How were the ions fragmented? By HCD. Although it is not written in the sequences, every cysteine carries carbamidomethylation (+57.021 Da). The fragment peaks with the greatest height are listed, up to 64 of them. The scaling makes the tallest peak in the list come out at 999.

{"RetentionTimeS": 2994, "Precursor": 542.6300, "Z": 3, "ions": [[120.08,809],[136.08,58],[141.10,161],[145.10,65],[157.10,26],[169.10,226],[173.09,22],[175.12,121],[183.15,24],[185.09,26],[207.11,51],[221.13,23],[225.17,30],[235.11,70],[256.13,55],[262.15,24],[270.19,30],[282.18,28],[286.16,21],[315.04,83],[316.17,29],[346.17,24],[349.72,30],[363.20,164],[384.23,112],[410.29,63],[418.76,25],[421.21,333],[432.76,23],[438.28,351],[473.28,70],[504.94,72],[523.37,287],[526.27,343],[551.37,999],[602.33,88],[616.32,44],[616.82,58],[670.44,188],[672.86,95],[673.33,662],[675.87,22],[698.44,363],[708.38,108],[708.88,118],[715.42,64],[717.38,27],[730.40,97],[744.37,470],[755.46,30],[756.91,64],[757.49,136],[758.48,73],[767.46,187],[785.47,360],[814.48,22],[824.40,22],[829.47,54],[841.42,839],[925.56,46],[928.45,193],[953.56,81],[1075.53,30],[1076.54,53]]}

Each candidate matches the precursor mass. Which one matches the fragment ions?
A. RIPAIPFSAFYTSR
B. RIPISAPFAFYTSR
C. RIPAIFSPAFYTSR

It is C, RIPAIFSPAFYTSR. Series b and y, matched ions: 11 for A, 8 for B and 17 for C.

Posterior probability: 99%
Peak labels:
120.08 → imm. F
136.08 → imm. Y
141.10 → int PA-CO
157.10 → int SP-CO
169.10 → int PA
175.12 → y1
185.09 → int SP
207.11 → int FS-CO
235.11 → int FS
256.13 → int SPA
262.15 → y2
270.19 → b2
282.18 → int IPA
316.17 → int PAF
346.17 → y3-NH3
349.72 → b6(2+)
363.20 → y3
384.23 → b7-H2O(2+)
410.29 → a4
421.21 → y7(2+)
432.76 → b8-H2O(2+)
438.28 → b4
523.37 → a5
526.27 → y4
551.37 → b5
670.44 → a6
673.33 → y5
698.44 → b6
717.38 → b13-H2O(2+)
744.37 → y6
767.46 → b7-H2O
785.47 → b7
824.40 → y7-NH3
841.42 → y7
925.56 → a9
928.45 → y8
953.56 → b9
1075.53 → y9